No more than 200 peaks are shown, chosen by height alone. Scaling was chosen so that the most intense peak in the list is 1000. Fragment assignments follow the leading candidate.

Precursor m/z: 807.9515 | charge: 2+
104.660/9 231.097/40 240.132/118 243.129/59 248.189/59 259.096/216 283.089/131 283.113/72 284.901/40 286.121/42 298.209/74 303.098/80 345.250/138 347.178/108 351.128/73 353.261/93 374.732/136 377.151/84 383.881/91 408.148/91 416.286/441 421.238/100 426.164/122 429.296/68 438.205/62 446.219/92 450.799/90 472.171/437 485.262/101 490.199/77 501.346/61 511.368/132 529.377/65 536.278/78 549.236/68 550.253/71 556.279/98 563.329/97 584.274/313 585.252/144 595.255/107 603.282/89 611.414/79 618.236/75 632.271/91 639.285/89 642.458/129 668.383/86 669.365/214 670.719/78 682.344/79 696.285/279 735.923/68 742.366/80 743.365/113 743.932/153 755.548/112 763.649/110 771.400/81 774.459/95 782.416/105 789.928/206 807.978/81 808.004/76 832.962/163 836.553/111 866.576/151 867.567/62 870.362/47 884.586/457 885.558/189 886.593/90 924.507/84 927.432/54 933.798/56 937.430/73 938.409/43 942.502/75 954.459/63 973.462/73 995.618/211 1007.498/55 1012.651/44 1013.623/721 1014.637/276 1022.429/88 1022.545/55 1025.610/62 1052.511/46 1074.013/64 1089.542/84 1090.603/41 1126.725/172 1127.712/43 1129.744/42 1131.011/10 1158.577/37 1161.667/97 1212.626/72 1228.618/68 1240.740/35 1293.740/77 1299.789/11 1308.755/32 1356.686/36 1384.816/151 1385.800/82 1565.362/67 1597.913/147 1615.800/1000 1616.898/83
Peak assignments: 345.250 = y3, 416.286 = y4, 529.377 = y5, 642.458 = y6, 755.548 = y7, 884.586 = y8, 1013.623 = y9, 1126.725 = y10, 1240.740 = y11, 1384.816 = y13, 231.097 = b2, 973.462 = b9, 867.567 = y8-NH3, 995.618 = y9-H2O, 472.171 = b5-NH3, 584.274 = b6-H2O, 585.252 = b6-NH3, 485.262 = internal LEQ[Deamidated]L
Peptide: ETSGNLEQ[Deamidated]LLLAVVK 0.99
Monoisotopic mass: 1613.8876 Da | Error: +0.5 ppm | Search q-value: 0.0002 | Protein's organism: Homo sapiens | Neutral mass: 1613.888 Da | Order not shown by the fragments: E1-T2, S3-G4, V13-K15

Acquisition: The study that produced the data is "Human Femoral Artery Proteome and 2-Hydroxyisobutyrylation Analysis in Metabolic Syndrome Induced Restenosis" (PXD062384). Organism of origin: Homo sapiens. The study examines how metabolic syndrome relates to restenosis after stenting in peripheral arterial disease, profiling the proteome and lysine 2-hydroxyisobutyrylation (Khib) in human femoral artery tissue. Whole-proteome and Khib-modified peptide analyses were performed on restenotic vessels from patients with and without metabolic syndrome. Protease for the digest: trypsin. The peptides were measured on timsTOF Pro. Note that fragments of known charge are reported as if singly charged.